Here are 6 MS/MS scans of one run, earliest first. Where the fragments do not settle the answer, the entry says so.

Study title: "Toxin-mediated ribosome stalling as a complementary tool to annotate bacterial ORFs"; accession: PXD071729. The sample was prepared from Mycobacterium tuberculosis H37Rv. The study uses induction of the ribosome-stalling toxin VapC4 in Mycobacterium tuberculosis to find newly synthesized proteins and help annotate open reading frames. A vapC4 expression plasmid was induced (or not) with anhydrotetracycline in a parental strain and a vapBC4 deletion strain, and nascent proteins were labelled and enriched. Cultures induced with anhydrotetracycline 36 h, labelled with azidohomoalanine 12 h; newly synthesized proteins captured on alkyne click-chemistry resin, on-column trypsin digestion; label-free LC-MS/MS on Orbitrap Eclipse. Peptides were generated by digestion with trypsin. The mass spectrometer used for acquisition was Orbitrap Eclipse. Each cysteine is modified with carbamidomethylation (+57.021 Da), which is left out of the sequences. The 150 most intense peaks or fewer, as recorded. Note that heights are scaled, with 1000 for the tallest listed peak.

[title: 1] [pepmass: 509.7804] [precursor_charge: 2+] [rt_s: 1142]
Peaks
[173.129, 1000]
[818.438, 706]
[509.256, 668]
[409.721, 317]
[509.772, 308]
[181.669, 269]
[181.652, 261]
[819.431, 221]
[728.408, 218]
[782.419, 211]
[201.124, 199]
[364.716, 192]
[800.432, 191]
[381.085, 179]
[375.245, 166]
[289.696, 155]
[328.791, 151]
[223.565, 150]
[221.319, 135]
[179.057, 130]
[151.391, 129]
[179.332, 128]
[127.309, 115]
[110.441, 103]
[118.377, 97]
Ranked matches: no confident match

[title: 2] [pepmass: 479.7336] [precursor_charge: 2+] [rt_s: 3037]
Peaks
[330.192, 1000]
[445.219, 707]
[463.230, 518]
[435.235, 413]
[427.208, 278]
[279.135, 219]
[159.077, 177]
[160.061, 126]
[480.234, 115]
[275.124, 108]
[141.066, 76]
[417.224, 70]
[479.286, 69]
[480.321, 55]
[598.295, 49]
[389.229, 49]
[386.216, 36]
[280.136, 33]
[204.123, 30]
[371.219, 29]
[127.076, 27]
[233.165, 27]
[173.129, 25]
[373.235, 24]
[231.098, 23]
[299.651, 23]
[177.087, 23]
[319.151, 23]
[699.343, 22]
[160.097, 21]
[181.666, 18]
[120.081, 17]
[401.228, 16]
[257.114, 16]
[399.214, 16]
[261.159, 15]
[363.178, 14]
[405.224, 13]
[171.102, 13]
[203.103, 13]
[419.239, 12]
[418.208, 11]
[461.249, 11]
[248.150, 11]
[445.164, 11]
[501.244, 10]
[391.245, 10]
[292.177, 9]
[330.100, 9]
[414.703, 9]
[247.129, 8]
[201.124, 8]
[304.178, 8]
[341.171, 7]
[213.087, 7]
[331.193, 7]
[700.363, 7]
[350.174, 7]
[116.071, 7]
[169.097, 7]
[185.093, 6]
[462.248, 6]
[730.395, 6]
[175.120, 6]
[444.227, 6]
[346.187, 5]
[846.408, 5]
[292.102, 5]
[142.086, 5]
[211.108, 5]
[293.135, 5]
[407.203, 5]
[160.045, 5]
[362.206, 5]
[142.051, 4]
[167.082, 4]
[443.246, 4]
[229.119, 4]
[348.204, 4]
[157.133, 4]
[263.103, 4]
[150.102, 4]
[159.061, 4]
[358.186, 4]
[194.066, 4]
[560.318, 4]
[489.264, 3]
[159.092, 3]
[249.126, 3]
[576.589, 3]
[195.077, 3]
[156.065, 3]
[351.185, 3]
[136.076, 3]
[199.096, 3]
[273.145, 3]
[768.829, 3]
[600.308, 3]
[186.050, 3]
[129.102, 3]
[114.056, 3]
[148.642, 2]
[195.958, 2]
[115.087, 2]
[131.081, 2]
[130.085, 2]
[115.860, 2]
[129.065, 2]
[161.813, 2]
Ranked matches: not identified

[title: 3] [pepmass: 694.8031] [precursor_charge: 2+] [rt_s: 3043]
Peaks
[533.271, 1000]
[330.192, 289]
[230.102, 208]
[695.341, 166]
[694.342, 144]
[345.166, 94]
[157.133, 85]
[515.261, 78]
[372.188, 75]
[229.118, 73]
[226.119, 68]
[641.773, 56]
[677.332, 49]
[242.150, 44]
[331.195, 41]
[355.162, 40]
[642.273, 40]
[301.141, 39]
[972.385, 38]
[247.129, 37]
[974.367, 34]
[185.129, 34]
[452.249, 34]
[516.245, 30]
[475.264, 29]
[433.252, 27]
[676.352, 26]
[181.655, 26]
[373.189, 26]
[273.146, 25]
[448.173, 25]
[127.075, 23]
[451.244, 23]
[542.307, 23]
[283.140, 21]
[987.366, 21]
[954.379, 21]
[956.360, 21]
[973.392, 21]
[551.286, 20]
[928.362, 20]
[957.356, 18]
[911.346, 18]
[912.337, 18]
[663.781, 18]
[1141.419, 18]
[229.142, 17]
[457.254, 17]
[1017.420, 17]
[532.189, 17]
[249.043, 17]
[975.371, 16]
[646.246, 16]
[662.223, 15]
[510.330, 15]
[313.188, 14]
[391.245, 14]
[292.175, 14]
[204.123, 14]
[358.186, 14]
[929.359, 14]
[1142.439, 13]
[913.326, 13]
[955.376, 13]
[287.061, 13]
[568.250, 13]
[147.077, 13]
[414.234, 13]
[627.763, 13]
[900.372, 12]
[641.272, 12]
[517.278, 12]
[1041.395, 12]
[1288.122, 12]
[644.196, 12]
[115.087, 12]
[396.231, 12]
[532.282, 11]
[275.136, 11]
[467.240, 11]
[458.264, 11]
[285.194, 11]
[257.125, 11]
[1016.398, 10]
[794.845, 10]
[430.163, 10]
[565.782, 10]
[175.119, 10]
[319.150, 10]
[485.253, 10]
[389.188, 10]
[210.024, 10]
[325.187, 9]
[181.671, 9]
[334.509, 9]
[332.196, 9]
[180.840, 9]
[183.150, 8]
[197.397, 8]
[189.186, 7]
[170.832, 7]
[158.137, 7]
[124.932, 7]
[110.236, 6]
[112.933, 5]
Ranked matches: no peptide assigned

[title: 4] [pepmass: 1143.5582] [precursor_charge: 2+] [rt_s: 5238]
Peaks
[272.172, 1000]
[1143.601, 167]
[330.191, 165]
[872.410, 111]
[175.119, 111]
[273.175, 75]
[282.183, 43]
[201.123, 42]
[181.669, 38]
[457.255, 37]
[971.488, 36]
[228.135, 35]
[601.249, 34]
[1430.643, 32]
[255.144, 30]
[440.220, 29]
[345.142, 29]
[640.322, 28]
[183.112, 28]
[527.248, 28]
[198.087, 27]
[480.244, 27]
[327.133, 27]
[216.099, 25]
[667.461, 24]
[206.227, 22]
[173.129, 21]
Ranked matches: no confident match

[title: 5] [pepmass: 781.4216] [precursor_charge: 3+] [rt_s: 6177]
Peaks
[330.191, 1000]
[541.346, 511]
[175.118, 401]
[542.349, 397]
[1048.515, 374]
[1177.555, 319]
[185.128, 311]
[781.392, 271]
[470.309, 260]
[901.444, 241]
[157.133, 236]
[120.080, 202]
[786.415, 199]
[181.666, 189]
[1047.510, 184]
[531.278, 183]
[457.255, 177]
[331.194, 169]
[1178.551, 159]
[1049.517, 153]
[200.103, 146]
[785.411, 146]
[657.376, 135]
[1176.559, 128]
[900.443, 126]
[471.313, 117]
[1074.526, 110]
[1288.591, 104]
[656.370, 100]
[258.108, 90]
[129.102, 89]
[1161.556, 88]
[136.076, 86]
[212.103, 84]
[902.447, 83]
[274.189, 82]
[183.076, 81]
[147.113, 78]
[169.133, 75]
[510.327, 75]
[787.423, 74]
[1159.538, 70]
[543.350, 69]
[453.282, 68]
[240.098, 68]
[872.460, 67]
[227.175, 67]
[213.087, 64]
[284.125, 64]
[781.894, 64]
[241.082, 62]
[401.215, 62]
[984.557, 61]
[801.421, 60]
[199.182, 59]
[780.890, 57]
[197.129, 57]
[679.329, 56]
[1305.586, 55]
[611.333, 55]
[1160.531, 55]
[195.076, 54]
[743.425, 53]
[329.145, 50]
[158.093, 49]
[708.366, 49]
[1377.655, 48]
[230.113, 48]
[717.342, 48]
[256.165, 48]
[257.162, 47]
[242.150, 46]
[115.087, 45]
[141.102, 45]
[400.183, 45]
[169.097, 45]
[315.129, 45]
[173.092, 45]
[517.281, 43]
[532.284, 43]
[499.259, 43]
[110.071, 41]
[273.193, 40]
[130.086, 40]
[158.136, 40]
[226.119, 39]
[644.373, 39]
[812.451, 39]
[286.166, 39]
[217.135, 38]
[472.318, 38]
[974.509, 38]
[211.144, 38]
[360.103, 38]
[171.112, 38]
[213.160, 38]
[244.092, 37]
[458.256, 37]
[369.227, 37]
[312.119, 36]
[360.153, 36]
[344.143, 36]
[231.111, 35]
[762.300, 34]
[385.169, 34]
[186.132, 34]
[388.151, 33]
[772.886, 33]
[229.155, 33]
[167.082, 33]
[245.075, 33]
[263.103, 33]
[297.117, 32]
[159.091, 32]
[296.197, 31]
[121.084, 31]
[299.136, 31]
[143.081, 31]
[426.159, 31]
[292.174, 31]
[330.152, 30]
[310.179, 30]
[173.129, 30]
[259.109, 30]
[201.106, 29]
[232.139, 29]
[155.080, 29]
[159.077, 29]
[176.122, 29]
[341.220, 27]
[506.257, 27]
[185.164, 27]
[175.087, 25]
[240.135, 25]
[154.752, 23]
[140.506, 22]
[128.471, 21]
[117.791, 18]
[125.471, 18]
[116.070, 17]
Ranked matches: unassigned

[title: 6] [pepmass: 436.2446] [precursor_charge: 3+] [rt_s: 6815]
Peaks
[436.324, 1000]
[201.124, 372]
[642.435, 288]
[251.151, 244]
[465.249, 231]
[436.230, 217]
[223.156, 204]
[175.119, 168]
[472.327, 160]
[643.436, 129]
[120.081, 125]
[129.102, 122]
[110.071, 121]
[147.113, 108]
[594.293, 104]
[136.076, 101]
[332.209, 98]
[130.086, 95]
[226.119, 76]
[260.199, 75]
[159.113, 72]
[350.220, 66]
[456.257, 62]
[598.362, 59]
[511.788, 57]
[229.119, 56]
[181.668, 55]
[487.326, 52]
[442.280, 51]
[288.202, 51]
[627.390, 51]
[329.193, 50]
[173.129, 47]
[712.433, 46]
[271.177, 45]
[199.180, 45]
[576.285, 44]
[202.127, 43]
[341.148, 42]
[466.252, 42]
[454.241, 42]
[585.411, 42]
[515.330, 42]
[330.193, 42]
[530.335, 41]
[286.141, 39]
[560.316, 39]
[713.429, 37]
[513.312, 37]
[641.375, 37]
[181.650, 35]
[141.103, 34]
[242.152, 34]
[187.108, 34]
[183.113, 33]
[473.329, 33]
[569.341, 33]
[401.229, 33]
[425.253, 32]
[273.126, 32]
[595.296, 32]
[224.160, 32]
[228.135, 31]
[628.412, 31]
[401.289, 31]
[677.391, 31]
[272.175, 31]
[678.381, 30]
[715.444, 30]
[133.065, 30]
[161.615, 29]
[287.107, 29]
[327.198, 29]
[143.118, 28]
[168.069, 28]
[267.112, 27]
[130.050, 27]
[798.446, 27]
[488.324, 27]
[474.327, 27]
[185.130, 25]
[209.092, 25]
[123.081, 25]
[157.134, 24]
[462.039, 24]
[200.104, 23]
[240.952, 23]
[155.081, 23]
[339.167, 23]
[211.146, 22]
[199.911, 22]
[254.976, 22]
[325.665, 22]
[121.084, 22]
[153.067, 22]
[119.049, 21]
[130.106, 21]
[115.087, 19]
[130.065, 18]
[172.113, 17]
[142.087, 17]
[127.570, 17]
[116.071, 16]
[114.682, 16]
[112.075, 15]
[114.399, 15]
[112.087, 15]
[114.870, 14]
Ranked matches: no peptide assigned